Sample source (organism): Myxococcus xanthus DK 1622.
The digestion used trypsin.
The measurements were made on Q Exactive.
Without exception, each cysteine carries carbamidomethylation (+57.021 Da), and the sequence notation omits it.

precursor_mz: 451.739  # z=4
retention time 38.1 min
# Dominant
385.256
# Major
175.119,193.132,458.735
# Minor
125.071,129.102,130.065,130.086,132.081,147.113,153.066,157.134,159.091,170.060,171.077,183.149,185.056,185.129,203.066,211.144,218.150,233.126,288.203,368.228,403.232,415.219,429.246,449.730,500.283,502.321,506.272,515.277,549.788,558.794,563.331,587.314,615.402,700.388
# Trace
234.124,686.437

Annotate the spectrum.
175.119 [y1] | 288.203 [y2] | 385.256 [y3] | 193.132 [y3^2+] | 500.283 [y4] | 587.314 [y5] | 185.129 [b2] | 563.331 [b5] | 700.388 [b6] | 415.219 [b7^2+] | 458.735 [b8^2+] | 515.277 [b9^2+] | 558.794 [b10^2+] | 368.228 [y3-NH3] | 449.730 [b8-H2O^2+] | 506.272 [b9-H2O^2+] | 549.788 [b10-H2O^2+] | 157.134 [a2] | 183.149 [int. PL-CO] | 185.056 [int. SD-H2O] | 203.066 [int. SD] | 211.144 [int. PL]

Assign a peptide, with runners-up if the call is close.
{"ALQHLHESLSTSDPLR": 0.99}

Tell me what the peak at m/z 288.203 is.
The annotation at m/z 288.203 is y2, which stands for the last 2 residues (LR), charge 1+.

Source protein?
TssC1 N-terminal domain-containing protein (MXAN_0113, Q1DG27), residues 94 to 109.